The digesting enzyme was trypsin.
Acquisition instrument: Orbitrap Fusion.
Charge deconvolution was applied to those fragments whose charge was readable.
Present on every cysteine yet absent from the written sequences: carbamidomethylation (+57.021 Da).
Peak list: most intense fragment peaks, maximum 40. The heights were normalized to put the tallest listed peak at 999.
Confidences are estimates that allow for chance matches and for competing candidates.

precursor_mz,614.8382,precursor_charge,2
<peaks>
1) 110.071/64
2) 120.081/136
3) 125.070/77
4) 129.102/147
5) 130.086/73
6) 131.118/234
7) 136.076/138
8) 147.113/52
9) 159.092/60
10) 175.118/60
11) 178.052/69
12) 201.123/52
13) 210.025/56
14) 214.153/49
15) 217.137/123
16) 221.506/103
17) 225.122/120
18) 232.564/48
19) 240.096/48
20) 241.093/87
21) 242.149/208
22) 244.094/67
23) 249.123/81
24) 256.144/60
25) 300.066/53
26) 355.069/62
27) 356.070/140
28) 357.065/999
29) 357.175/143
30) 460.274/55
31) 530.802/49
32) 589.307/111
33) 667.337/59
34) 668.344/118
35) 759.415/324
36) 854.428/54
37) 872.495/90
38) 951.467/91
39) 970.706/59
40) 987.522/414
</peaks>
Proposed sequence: LQDLGLEWVR, probability 0.99
Elemental formula: C56H89N15O16
Mass error: +0.5 ppm
Bonds covered: 5 of 9
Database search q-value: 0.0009
Precursor neutral mass: 1227.662 Da
Order taken from the database: L1-Q2, G5-L6, E7-V9
Fragment ions:
159.092	imm. W
175.118	y1
214.153	a2
225.122	b2-NH3
242.149	b2
357.175	b3
589.307	y4
759.415	y6
872.495	y7
987.522	y8